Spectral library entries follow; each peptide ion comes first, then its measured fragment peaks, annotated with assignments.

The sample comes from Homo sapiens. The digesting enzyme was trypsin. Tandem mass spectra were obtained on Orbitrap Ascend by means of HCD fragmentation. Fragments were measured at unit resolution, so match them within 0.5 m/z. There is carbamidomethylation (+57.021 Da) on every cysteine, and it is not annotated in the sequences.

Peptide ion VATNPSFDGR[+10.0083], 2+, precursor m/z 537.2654
120.1 (163) (F immonium)
127.0 (57)
129.1 (98)
137.1 (62)
143.1 (101) (a2)
169.1 (56)
171.1 (135) (b2)
185.1 (76) (y1)
199.0 (51)
216.1 (83)
242.1 (240) (y2)
254.1 (74) (b3-H2O)
272.1 (57) (b3)
280.9 (49)
282.0 (67)
299.2 (70)
300.1 (71)
341.2 (78)
344.7 (308) (y6²⁺)
357.1 (56) (y3)
365.1 (51)
384.5 (106)
472.7 (77)
478.4 (51)
504.2 (90) (y4)
515.3 (107)
519.4 (91)
520.2 (89)
528.4 (156) (precursor-H2O²⁺)
591.4 (141) (y5)
601.4 (55)
657.5 (100)
666.3 (72)
670.4 (69) (y6-H2O)
688.4 (1000) (y6)
769.4 (72)
802.5 (280) (y7)
832.5 (58) (b8)
903.4 (139) (y8)
974.5 (99) (y9)
Match probability: 99%